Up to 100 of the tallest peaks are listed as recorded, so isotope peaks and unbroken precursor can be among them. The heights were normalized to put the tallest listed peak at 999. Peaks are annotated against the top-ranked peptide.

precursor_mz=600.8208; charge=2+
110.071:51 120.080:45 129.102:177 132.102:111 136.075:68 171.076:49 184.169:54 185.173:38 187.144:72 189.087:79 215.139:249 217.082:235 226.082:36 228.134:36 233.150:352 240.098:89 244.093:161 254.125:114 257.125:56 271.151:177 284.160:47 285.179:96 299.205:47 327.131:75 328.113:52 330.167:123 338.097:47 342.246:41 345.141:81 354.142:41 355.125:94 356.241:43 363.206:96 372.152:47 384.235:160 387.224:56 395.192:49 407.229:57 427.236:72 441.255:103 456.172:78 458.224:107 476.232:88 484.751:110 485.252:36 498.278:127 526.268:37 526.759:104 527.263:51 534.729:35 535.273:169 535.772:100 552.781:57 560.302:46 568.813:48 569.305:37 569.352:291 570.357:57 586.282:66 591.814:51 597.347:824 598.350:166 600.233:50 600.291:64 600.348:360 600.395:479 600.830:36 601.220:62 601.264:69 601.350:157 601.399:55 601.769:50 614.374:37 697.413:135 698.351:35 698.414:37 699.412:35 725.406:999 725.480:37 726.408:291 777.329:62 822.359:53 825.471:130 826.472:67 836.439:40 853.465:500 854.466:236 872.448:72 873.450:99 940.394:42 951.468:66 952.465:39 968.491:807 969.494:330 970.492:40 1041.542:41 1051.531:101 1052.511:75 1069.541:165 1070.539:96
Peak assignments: 132.102 (y1) | 189.087 (DT-CO internal) | 215.139 (y2-H2O) | 217.082 (DT internal) | 228.134 (VQ internal) | 233.150 (y2) | 244.093 (QD internal) | 254.125 (b2-NH3) | 257.125 (QQ internal) | 271.151 (b2) | 327.131 (QDT-H2O internal) | 330.167 (y3-H2O) | 345.141 (QDT internal) | 356.241 (a3) | 363.206 (b7²⁺) | 372.152 (QQD internal) | 384.235 (b3) | 427.236 (b8²⁺) | 441.255 (b4) | 458.224 (y4-H2O) | 476.232 (y4) | 484.751 (b9²⁺) | 485.252 (b9²⁺ isotope) | 498.278 (b5) | 526.268 (b10-H2O²⁺) | 526.759 (b10-NH3²⁺) | 527.263 (b10-NH3²⁺ isotope) | 535.273 (b10²⁺) | 535.772 (b10²⁺ isotope) | 569.352 (a6) | 570.357 (a6 isotope) | 586.282 (y5-H2O) | 591.814 (p-H2O²⁺) | 597.347 (b6) | 598.350 (b6 isotope) | 697.413 (a7) | 698.414 (a7 isotope) | 725.406 (b7) | 726.408 (b7 isotope) | 825.471 (a8) | 826.472 (a8 isotope) | 836.439 (b8-NH3) | 853.465 (b8) | 854.466 (b8 isotope) | 951.468 (b9-NH3) | 952.465 (b9-NH3 isotope) | 968.491 (b9) | 969.494 (b9 isotope) | 970.492 (b9 2nd isotope) | 1041.542 (a10) | 1051.531 (b10-H2O) | 1052.511 (b10-NH3) | 1069.541 (b10) | 1070.539 (b10 isotope)
Call: NRIGGVQQDTI (almost certain, 99%)
PTMs: none; Theoretical neutral mass: 1199.6258 Da; Error: +1.0 ppm; Bond coverage: 9 of 10; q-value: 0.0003; Protein: Prohibitin-2 (PHB2, Q99623); Protein's organism: Homo sapiens

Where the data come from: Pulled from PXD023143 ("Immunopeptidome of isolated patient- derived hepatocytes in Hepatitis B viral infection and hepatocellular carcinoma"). The sample was obtained from Homo sapiens. Digestion protocol: none (no protease). The instrument was Orbitrap Fusion Lumos, and the fragmentation method was HCD.